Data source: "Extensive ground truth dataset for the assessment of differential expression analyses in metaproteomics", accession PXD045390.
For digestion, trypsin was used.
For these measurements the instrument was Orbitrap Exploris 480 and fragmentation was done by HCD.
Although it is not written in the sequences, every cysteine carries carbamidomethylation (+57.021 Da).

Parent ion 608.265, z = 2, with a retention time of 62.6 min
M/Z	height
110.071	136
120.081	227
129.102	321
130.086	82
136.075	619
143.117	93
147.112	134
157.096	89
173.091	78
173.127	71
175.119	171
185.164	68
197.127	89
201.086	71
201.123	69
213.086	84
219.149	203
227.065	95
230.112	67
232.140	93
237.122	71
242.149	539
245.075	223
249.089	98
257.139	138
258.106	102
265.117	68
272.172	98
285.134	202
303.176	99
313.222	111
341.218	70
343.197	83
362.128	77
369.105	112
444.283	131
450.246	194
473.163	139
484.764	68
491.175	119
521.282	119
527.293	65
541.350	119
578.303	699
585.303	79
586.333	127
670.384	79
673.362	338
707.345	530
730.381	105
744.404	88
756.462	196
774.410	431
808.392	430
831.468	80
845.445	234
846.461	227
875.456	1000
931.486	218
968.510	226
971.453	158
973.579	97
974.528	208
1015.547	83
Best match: EDYTEGAFAGR
Est. probability: 0.99
Modified residues: none; Chemical formula: C52H74N14O20; Bond coverage: 9 of 10; Precursor neutral mass: 1214.515 Da; Order not shown by the fragments: E1-D2
Peak assignments:
- y1, 175.119
- y2, 232.140
- y3, 303.176
- y4, 450.246
- y5, 521.282
- y6, 578.303
- y7, 707.345
- y8, 808.392
- y9, 971.453
- b2, 245.075
- b2-18, 227.065
- b4-18, 491.175
- internal-EGA, 258.106
- immonium F, 120.081
- immonium Y, 136.075
Likely also present: AGLVTTSSLNPR (2+, m/z 608.34): b3 242.149, y2 272.172, b4 341.218, y5 586.333, y6 673.362, y7 774.410, y8 875.456, y9 974.528